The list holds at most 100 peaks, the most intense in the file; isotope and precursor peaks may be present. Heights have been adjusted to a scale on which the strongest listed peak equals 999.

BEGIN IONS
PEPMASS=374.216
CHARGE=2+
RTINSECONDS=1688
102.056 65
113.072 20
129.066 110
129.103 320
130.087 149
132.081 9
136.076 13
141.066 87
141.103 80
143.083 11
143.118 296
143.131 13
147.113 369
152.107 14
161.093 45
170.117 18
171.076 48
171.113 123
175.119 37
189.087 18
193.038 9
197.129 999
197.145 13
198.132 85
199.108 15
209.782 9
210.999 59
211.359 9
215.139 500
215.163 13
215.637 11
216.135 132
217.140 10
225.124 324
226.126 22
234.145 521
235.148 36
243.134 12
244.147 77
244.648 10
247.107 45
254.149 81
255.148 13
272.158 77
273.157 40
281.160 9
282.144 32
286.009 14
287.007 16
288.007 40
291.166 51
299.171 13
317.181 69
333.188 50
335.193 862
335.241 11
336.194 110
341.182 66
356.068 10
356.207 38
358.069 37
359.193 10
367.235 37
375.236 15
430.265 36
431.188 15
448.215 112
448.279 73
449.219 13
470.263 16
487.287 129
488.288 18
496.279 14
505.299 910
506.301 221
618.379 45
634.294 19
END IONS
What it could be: {"ELGLTSK": 0.99}
Calculated monoisotopic mass: 746.4174 Da
Intensity explained: 70%
Bonds covered: 6 of 6
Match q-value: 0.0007
Peak assignments:
102.056  a1
129.103  y1-H2O
130.087  y1-NH3
143.118  internal LG-CO
147.113  y1
161.093  internal TS-CO
171.076  internal TS-H2O
171.113  internal LG
189.087  internal TS
215.139  a2
215.637  y4-H2O^2
216.135  y2-H2O
217.140  y2-H2O+i
225.124  b2-H2O
226.126  b2-H2O+i
234.145  y2
235.148  y2+i
243.134  b2
244.147  y5-H2O^2
244.648  y5-H2O^2+i
272.158  a3
282.144  b3-H2O
317.181  y3-H2O
335.193  y3
336.194  y3+i
359.193  internal GLTS
430.265  y4-H2O
448.279  y4
487.287  y5-H2O
488.288  y5-H2O+i
496.279  b5-H2O
505.299  y5
506.301  y5+i
618.379  y6

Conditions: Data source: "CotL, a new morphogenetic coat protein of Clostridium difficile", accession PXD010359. Sampled organism(s): Clostridioides difficile 630. Experimental condition: strain: 630; material: spores; extract: total spore proteins, urea 8 M. Proteolytic enzyme: trypsin. Spectra were acquired by HCD fragmentation; the instrument was Q Exactive HF.